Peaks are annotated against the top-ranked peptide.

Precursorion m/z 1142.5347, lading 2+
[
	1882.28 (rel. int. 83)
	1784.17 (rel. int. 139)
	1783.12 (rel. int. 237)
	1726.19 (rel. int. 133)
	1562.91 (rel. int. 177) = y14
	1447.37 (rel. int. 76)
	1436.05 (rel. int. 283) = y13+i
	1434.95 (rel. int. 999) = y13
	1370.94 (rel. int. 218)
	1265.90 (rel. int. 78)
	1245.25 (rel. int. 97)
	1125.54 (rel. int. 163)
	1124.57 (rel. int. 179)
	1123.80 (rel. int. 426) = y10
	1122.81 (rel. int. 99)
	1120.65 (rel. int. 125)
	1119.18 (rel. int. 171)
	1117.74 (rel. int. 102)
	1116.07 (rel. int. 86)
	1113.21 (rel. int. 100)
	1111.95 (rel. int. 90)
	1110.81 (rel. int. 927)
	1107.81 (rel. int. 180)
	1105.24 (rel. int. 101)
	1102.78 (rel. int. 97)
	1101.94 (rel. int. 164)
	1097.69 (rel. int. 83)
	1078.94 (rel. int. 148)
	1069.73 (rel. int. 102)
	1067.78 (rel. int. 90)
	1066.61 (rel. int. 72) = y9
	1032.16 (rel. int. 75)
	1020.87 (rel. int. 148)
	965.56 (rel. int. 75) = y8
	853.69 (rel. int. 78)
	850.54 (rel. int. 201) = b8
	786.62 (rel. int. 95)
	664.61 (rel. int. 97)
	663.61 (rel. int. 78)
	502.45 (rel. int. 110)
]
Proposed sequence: M(diox)PPAVGHQPTLGTEM(ox)GSLQER
Confidence: tentative
Measured neutral mass: 2283.055 Da

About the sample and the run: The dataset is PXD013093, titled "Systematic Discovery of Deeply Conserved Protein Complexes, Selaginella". The biological material was derived from Selaginella moellendorffii. Experimental condition: run type: fraction series; material: green tissue; extract: native protein extract, size exclusion chromatography; fraction: SEC fraction 05. Protein cleavage by trypsin. Note that the instrument was Orbitrap Fusion Lumos. Low-resolution MS/MS; allow 0.5 m/z on fragment masses.